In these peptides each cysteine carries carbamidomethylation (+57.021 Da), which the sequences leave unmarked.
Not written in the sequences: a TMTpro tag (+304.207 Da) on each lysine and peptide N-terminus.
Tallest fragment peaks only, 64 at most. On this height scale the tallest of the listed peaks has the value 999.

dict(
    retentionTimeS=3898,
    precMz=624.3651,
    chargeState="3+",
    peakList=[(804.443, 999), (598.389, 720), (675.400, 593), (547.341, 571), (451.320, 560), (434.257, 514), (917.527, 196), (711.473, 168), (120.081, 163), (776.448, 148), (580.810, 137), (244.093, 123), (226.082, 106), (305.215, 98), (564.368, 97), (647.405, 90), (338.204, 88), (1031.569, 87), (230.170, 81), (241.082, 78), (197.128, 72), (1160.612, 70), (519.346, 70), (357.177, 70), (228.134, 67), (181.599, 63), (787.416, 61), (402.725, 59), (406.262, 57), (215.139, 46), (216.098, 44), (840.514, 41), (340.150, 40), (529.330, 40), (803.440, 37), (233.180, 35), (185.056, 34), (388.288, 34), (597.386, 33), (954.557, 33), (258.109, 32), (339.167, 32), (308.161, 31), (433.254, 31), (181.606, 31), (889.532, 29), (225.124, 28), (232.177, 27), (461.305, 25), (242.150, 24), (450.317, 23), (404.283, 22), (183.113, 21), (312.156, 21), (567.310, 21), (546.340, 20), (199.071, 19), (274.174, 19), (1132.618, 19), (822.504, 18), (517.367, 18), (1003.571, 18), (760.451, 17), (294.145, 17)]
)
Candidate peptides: {"ELQELNELFK": "near certain, 99%"}
Modifications: only the fixed ones
Elemental formula: C73[13C]14H141N15[15N]4O25
Matched intensity: 82%
Organism: Mus musculus
Residues the ladder does not order: none
Peak identities: 120.081 = imm. F | 216.098 = internal-NE-CO | 226.082 = internal-NE-H2O | 228.134 = internal-LN | 242.150 = internal-LQ | 244.093 = internal-NE | 258.109 = internal-QE | 305.215 = cleaved tag | 339.167 = internal-ELN-H2O | 357.177 = internal-ELN | 406.262 = a1 | 434.257 = b1 | 451.320 = y1 | 519.346 = a2 | 529.330 = b2-H2O | 547.341 = b2 | 598.389 = y2 | 647.405 = a3 | 675.400 = b3 | 711.473 = y3 | 776.448 = a4 | 787.416 = b4-NH3 | 804.443 = b4 | 822.504 = y4-H2O | 840.514 = y4 | 889.532 = a5 | 917.527 = b5 | 954.557 = y5 | 1003.571 = a6 | 1031.569 = b6 | 1132.618 = a7 | 1160.612 = b7

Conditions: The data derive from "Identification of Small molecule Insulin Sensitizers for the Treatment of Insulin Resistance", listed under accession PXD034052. The sample derives from Mus musculus. Reduction, alkylation, SP3 cleanup, trypsin/Lys-C digestion, TMTpro-16plex labelling, pooling, basic pH reverse-phase fractionation (24 fractions, 12 analysed), stage-tip desalting, LC-MS/MS on Orbitrap Eclipse. Cleaved with trypsin. MS/MS on Orbitrap Eclipse, fragmentation by HCD.